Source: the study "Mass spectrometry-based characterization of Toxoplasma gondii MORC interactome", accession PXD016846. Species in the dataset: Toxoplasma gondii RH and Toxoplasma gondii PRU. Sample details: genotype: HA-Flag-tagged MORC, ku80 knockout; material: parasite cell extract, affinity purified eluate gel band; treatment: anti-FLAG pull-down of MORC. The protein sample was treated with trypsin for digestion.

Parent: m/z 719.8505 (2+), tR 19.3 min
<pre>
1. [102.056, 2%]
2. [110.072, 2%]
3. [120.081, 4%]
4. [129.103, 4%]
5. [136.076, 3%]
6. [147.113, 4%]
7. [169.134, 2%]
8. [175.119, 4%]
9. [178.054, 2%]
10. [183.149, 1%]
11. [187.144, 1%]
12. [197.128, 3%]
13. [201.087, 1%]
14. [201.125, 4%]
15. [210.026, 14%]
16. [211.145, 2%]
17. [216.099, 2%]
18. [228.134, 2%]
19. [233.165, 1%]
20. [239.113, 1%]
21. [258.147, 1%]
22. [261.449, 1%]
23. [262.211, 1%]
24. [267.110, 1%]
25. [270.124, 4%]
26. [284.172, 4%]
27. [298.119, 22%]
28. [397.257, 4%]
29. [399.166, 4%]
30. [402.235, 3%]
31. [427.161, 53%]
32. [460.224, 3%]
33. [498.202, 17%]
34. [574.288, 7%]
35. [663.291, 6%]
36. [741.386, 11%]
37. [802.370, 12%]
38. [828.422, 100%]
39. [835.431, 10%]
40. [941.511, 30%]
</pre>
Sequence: [-17.0265]-QWEALSSEQLHK
Reliability: confident, 99%
Molecular formula: C64H95N17O21 | Share of listed intensity explained: 75% | Backbone bonds with an ion: 8 of 11 | Species: Toxoplasma gondii | Stretches of unproven order: Q1-W2, S7-Q9
Ions assigned: 147.11 y1 +K | 284.17 y2 +H | 397.26 y3 +L | 741.39 y6 +SEQ | 828.42 y7 +S | 941.51 y8 +L | 298.12 b2 +[-17.0265]-QW | 427.16 b3 +E | 498.20 b4 +A | 129.10 y1-H2O | 270.12 a2 | 399.17 a3 | 201.09 internal EA | 201.13 internal LS | 102.06 Imm-E | 110.07 Imm-H